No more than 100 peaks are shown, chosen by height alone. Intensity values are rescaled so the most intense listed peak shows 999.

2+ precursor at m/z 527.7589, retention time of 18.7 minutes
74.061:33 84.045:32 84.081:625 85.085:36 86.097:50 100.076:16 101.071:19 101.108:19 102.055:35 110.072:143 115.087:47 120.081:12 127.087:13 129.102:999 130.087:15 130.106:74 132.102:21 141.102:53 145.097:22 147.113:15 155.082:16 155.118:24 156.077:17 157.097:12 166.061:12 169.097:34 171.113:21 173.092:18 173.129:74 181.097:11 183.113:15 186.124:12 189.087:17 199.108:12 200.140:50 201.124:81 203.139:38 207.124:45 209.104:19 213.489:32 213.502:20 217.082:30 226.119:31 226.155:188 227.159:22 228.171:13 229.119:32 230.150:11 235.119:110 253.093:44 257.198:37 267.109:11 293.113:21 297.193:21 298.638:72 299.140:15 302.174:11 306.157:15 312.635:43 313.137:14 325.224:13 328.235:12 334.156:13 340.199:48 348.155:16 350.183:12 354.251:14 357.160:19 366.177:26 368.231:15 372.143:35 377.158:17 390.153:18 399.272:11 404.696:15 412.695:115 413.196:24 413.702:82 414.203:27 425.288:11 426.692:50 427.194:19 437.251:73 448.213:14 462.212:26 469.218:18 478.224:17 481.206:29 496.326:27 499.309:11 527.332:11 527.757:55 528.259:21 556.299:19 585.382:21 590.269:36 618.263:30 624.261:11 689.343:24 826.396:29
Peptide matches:
- VEHDHPHAL [0.99]
Monoisotopic mass: 1053.4992 Da; Precursor error: +3.8 ppm; Explained intensity: 20%; Cleavages seen: 8 of 8; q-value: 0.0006; Measured neutral mass: 1053.503 Da; Order taken from the database: none
Fragment ions: Imm-H (110.072), a2 (201.124), y4 (437.251), prec^2+ (527.757), b7^2+ (426.692), Imm-L/I (86.097), y3 (340.199), y2 (203.139), a5 (590.269), Imm-E (102.055), b2 (229.119), Imm-E-H2O (84.045), b5 (618.263), b4 (481.206), y7 (826.396), b8^2+ (462.212), b3 (366.177), y6 (689.343), prec^2+ isotope (528.259), y1 (132.102), b7^2+ isotope (427.194), y8-H2O^2+ (469.218), y8^2+ (478.224), y7-H2O^2+ (404.696)

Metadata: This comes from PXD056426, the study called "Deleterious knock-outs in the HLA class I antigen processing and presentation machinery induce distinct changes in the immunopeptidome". This one is from Homo sapiens. Sample details: strain: HAP1; material: cultured cells; extract: HLA class I immunopeptides (W6/32 immunoprecipitation). Was there a digestion step? No, the peptides were measured without protease treatment. Fragmentation by HCD; spectra measured on Q Exactive HF.